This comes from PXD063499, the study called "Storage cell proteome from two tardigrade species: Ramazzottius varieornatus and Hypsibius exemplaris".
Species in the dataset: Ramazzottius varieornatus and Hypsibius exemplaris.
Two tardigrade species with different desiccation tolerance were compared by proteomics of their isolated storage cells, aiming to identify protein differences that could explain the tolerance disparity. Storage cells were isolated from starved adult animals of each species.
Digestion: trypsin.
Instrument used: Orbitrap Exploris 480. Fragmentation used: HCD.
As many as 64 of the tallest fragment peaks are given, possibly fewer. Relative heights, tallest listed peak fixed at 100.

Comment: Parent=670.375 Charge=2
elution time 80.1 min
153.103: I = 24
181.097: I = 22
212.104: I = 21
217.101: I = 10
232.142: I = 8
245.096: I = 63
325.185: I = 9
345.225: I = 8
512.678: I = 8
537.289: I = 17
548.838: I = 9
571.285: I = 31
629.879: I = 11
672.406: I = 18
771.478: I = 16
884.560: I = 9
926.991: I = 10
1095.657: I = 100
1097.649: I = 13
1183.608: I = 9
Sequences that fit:
* PM[+15.9949]PNIVLVDAVR (very likely, 85%)
Mods: oxidation on M2; Theoretical neutral mass: 1338.7330 Da; Share of listed intensity explained: 64%; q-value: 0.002; From protein: acetyl-CoA C-acyltransferase (BV898_11397, A0A1W0WGU0); Taxon: Hypsibius exemplaris; Measured neutral mass: 1338.735 Da; Residues the ladder does not order: P1-M2, P3-N4, L7-D9, A10-R12
Identified fragments:
y10 1095.657
b2 245.096
b2-CH4SO 181.097
int PN 212.104
y6 672.406
y7 771.478
a2 217.101
y8 884.560
y3 345.225